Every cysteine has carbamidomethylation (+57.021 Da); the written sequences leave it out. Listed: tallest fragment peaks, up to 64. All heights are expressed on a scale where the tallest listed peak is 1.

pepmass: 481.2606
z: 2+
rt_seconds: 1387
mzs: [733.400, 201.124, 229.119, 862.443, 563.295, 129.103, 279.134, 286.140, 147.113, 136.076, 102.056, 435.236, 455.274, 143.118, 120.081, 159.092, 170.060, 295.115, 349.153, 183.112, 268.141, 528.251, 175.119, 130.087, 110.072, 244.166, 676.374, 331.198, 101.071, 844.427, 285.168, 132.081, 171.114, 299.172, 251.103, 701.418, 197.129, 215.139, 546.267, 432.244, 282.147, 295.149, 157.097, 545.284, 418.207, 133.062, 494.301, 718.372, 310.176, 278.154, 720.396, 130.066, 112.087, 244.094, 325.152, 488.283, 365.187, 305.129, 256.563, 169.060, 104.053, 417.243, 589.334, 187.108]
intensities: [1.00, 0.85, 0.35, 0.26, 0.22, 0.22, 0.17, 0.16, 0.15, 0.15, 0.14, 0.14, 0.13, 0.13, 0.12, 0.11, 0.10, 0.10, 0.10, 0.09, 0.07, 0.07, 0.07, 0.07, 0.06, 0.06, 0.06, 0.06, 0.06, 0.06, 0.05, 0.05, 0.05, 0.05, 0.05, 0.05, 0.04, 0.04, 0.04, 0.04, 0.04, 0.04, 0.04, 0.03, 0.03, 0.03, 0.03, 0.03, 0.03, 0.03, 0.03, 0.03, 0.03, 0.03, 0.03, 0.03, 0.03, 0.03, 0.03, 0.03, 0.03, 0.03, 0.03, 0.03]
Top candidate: VEGLQRPY (confidence 99%)
Modified residues: none; Monoisotopic mass: 960.5029 Da; Mass error: +3.9 ppm; Share of listed intensity explained: 64%; From protein: Complement C4 (LOC106573398, A0ABM3EVL7); Protein positions: 1181-1188; Precursor neutral mass: 960.507 Da; Peptide ends: one end was not made by the enzyme; Order not fixed by the main ion series: P7-Y8
Fragment assignments:
279.134 → y2
435.236 → y3
563.295 → y4
282.147 → y4 2+
676.374 → y5
733.400 → y6
862.443 → y7
229.119 → b2
286.140 → b3
418.207 → y3-NH3
545.284 → y4-H2O
546.267 → y4-NH3
844.427 → y7-H2O
201.124 → a2
143.118 → int. GL-CO
171.114 → int. GL
285.168 → int. QR
299.172 → int. GLQ
455.274 → int. GLQR
101.071 → Q immonium
102.056 → E immonium
112.087 → R-NH3 immonium
136.076 → Y immonium

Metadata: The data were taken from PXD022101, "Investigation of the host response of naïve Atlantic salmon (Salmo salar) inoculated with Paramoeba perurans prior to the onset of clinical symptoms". Species sampled: Salmo salar. Recorded for this sample: material: blood serum. The protein sample was treated with trypsin for digestion. The fragmentation method was HCD, and the measurements were made on Q Exactive.